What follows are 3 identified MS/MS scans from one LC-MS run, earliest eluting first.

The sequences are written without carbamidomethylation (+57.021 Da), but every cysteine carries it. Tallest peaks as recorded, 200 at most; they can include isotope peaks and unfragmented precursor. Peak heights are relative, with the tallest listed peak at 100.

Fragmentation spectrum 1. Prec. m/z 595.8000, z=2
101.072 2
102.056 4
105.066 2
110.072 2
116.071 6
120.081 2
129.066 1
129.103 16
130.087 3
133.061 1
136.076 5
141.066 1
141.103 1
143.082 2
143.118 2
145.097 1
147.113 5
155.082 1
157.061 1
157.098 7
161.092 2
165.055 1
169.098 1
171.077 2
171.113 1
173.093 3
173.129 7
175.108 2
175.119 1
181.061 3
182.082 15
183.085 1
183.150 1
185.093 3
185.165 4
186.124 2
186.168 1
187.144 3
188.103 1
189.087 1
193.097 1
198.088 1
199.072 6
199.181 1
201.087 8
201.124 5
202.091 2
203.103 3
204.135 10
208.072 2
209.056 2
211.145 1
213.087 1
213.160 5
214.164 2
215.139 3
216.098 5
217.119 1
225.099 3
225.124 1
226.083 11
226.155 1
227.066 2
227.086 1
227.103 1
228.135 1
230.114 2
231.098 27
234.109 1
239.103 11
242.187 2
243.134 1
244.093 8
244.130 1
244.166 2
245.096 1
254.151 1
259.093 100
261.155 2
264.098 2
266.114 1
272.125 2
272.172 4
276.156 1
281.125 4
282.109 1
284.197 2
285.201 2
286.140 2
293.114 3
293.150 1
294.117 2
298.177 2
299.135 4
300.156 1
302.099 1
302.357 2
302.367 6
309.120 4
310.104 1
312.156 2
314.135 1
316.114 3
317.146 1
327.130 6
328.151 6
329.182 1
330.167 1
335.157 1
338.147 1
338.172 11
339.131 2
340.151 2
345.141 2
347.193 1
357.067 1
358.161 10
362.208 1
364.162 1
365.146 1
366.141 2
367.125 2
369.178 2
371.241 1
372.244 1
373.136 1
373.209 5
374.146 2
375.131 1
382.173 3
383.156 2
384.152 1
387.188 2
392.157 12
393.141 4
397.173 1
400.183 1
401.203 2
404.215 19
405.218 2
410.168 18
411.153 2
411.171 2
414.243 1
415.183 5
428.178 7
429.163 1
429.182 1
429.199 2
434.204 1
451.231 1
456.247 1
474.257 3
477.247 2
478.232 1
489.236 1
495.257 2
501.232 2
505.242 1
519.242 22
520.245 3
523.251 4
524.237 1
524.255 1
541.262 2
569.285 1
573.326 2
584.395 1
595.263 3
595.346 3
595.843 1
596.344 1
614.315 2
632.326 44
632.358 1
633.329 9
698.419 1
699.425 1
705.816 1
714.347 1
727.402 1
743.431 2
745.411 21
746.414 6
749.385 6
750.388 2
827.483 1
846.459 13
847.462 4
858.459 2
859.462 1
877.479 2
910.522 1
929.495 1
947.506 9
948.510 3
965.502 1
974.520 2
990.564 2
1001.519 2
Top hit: ENTTIIDGE(+14.02)GK
ID confidence: strong
Molecular formula: C49H83N13O21
Theoretical neutral mass: 1189.5826 Da
Precursor error: +2.4 ppm
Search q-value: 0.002
Order taken from the database: E1-N2
Peak annotations: 632.326: y(6) | 519.242: y(5) | 745.411: y(7) | 404.215: y(4) | 129.103: y(1)-H2O | 846.459: y(8) | 226.083: b(2)-H2O | 204.135: y(2) | 633.329: y(6) iso1 | 947.506: y(9) | 244.093: b(2) | 428.178: b(4)-H2O | 746.414: y(7) iso1 | 327.130: b(3)-H2O | 216.098: a(2) | 373.209: y(7)++ | 147.113: y(1) | 102.056: a(1) | 847.462: y(8) iso1 | 948.510: y(9) iso1 | 520.245: y(5) iso1 | 130.087: y(1)-NH3 | 316.114: int(DGE(+14.02)) | 474.257: y(9)++ | 405.218: y(4) iso1 | 345.141: b(3) | 227.066: b(2)-NH3 | 501.232: y(5)-H2O | 186.124: y(2)-H2O | 614.315: y(6)-H2O | 387.188: y(4)-NH3 | 286.140: int(IDG) | 541.262: b(5)-H2O | 429.199: int(IDGE(+14.02)) | 373.136: int(DGE(+14.02)G) | 329.182: y(3)-H2O | 347.193: y(3) | 929.495: y(9)-H2O | 317.146: a(3) | 429.182: b(4)-H2O iso1 | 330.167: y(3)-NH3 | 429.163: b(4)-NH3 | 227.086: b(2)-H2O iso1 | 727.402: y(7)-H2O | 245.096: b(2) iso1

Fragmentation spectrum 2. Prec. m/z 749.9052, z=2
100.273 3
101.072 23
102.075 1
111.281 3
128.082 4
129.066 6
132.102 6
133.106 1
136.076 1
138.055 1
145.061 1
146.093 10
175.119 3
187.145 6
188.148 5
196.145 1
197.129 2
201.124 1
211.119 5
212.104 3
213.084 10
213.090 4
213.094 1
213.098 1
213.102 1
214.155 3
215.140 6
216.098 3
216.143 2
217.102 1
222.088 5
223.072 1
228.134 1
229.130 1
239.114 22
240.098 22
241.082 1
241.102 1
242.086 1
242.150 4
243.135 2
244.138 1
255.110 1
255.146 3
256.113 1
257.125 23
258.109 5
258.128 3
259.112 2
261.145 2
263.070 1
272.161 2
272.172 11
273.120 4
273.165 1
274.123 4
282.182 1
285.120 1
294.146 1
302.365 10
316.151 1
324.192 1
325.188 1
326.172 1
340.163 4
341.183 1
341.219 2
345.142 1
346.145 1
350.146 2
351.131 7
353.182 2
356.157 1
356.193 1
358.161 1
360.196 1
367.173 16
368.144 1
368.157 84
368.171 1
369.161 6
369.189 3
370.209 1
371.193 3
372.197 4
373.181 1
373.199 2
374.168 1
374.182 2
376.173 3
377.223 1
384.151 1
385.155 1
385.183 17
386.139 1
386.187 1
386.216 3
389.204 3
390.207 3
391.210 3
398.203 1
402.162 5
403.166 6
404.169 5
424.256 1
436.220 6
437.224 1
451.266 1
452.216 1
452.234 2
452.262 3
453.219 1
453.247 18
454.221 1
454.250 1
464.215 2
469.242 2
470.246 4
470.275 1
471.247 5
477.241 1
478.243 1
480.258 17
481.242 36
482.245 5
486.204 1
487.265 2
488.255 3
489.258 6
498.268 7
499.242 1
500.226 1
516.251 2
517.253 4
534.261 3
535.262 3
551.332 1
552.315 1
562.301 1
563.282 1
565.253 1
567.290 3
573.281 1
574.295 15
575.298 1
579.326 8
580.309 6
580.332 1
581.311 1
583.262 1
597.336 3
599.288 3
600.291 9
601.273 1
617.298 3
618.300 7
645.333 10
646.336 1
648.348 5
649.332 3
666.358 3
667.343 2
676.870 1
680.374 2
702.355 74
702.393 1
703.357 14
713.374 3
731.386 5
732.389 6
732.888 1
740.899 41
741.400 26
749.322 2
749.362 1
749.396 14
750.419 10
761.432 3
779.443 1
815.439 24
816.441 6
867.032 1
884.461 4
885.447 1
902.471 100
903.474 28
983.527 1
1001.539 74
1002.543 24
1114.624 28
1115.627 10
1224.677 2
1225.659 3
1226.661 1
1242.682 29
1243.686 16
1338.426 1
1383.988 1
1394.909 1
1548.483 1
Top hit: QQQIVSIGASTNPR
ID confidence: very strong
Molecular formula: C62H107N21O22
Theoretical neutral mass: 1497.7900 Da
Precursor error: +3.9 ppm
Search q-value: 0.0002
Protein's organism: Legionella pneumophila
Order taken from the database: none
Peak annotations: 902.471: y(9) | 368.157: b(3)-NH3 | 702.355: y(7) | 1001.539: y(10) | 740.899: p-H2O++ | 481.242: b(4)-NH3 | 1242.682: y(12) | 903.474: y(9) iso1 | 1114.624: y(11) | 741.400: p-H2O++ iso1 | 815.439: y(8) | 1002.543: y(10) iso1 | 257.125: b(2) | 101.072: a(1) | 239.114: b(2)-H2O | 240.098: b(2)-NH3 | 385.183: b(3) | 480.258: b(4)-H2O | 367.173: b(3)-H2O | 1243.686: y(12) iso1 | 574.295: y(5) | 703.357: y(7) iso1 | 272.172: y(2) | 645.333: y(6) | 1115.627: y(11) iso1 | 579.326: b(5)-H2O | 498.268: b(4) | 369.161: b(3)-NH3 iso1 | 580.309: b(5)-NH3 | 129.066: int(GA) | 816.441: y(8) iso1 | 482.245: b(4)-NH3 iso1 | 242.150: int(QI) | 884.461: y(9)-H2O | 214.155: int(QI-CO) | 255.146: y(2)-NH3 | 1225.659: y(12)-NH3 | 212.104: int(NP) | 386.216: y(3) | 175.119: y(1) | 216.098: int(TN) | 369.189: y(3)-NH3 | 258.128: b(2) iso1 | 666.358: b(6)-H2O | 597.336: b(5) | 667.343: b(6)-NH3 | 341.219: int(QIV) | 487.265: y(4) | 1224.677: y(12)-H2O | 779.443: b(7)-H2O | 102.075: a(1) iso1 | 241.102: b(2)-NH3 iso1 | 676.870: y(13)-H2O++ | 217.102: int(TN) iso1 | 1226.661: y(12)-NH3 iso1 | 370.209: int(QQI) | 386.187: b(3) iso1 | 229.130: a(2) | 470.275: a(4) | 646.336: y(6) iso1 | 580.332: b(5)-H2O iso1 | 983.527: y(10)-H2O | 575.298: y(5) iso1 | 374.168: int(ASTN) | 885.447: y(9)-NH3 | 201.124: int(SI) | 581.311: b(5)-NH3 iso1

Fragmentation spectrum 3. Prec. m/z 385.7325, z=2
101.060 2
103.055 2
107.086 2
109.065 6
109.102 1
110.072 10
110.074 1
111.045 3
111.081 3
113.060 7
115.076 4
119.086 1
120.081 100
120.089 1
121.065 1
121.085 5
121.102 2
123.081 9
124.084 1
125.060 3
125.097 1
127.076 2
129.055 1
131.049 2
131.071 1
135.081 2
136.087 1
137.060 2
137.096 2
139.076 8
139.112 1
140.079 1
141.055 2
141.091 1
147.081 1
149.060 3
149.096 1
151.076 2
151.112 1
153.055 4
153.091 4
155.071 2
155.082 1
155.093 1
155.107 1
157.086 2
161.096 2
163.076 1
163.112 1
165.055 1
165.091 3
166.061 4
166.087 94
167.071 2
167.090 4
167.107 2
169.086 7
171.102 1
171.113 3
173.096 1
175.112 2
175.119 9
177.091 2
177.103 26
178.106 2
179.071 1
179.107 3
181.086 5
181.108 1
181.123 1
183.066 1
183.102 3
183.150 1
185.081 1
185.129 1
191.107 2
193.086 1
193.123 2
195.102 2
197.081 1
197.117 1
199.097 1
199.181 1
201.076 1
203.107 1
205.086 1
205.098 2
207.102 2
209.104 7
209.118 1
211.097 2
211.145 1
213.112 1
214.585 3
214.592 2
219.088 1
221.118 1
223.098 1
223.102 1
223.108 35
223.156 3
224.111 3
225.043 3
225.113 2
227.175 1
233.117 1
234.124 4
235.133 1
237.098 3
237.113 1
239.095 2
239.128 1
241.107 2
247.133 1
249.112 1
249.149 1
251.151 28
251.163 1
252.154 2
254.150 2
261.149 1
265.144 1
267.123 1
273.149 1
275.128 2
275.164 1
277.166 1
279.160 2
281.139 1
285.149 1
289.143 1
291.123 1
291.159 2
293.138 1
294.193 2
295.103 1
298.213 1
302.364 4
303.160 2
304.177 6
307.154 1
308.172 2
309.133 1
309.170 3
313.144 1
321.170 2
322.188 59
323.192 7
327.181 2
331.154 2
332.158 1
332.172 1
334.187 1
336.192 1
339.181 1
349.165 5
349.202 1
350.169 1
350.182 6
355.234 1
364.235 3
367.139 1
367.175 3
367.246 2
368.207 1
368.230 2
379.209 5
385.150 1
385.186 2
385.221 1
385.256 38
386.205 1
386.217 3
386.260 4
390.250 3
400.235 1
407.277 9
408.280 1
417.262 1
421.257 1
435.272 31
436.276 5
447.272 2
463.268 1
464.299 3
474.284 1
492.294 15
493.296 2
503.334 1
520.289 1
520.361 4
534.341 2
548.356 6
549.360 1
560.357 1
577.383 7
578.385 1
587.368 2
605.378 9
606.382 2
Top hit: LHAILGF
ID confidence: strong
Molecular formula: C38H59N9O8
Theoretical neutral mass: 769.4487 Da
Precursor error: +2.3 ppm
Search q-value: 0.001
Order taken from the database: L1-H2
Peak annotations: 120.081: imm(F) | 166.087: y(1) | 322.188: b(3) | 223.108: y(2) | 435.272: b(4) | 251.151: b(2) | 110.072: imm(H) | 605.378: b(6) | 407.277: a(4) | 209.104: int(HA) | 577.383: a(6) | 323.192: b(3) iso1 | 548.356: b(5) | 304.177: b(3)-H2O | 436.276: b(4) iso1 | 121.085: imm(F) iso1 | 167.090: y(1) iso1 | 520.361: a(5) | 171.113: int(LG) | 224.111: y(2) iso1 | 223.156: a(2) | 606.382: b(6) iso1 | 252.154: b(2) iso1 | 205.098: y(2)-H2O | 587.368: b(6)-H2O | 294.193: a(3) | 549.360: b(5) iso1 | 408.280: a(4) iso1 | 298.213: int(AIL) | 185.129: int(AI) | 578.385: a(6) iso1 | 336.192: y(3) | 355.234: int(AILG) | 181.108: int(HA-CO) | 227.175: int(IL) | 417.262: b(4)-H2O | 199.181: int(IL-CO)

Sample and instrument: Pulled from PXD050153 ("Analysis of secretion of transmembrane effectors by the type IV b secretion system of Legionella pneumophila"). Sample organism: Legionella pneumophila. The study asks how transmembrane-domain effectors of Legionella pneumophila are secreted by the type IVb (Dot/Icm) secretion system. Bacterial crude membranes were separated on a sucrose density gradient into 12 fractions, and fractions were analysed by in-gel digestion and LC-MS/MS to profile effector localisation. Some inner membrane samples were urea-extracted before analysis. The peptides come from proteins digested with trypsin. Spectra from Q Exactive, fragmentation method HCD.